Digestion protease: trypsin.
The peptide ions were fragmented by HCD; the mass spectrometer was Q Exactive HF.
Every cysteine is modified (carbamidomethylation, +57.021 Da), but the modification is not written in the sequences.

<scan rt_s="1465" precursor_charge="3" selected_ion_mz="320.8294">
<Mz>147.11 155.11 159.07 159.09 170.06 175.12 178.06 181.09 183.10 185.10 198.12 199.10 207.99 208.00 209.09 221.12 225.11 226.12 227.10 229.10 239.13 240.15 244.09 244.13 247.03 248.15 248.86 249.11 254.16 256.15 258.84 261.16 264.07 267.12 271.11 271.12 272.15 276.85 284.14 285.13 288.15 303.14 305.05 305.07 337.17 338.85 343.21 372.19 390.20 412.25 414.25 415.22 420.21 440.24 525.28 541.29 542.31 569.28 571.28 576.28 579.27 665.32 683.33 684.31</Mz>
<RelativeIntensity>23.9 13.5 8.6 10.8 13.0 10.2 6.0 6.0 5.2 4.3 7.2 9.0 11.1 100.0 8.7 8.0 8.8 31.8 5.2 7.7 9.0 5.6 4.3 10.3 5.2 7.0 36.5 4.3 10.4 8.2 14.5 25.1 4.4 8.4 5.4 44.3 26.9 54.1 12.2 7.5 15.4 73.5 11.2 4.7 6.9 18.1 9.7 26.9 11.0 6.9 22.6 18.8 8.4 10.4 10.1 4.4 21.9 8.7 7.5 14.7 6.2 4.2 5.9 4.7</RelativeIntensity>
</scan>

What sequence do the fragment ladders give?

The precursor sits at m/z 320.8294 with charge 3+, so the neutral mass is 959.466 Da.

Here is the y series, read from the C-terminus and starting from water plus a proton (19.018):
y1 147.11: +128.09 = K
y2 261.16: +114.05 = N
y3 390.20: +129.04 = E
y4 576.28: +186.08 = W
Subtract the last y ion from the whole peptide (MH+): 384.19 = a gap, not read here

b ladder, starting at 1.007 for a proton, read from the N-terminus:
b2 288.15: +287.14 = perhaps M + R, or T + W (order unknown)
b4 571.28: +283.13 = perhaps P + W (order unknown)
Step from the last b ion to MH+ less water: 371.18 = a gap, not read here

Across the two ladders, b 288.15 to the complement of y 576.28: 97.05 = P

Together the steps give [gap 287.14]PWENK, with each open stretch written as its mass.

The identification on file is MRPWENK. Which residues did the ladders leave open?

- MR: calculated 287.142, observed 287.14
Whole peptide: calculated 959.465 Da, measured 959.466.

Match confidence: 99%
Labelled peaks:
ion	m/z
y1	147.11
imm W	159.09
y2-17	244.13
y2	261.16
b2-17	271.12
b2	288.15
y5^2	337.17
y3-18	372.19
y3	390.20
y6^2	415.22
internal-RPW	440.24
internal-RPWE	569.28
b4	571.28
y4	576.28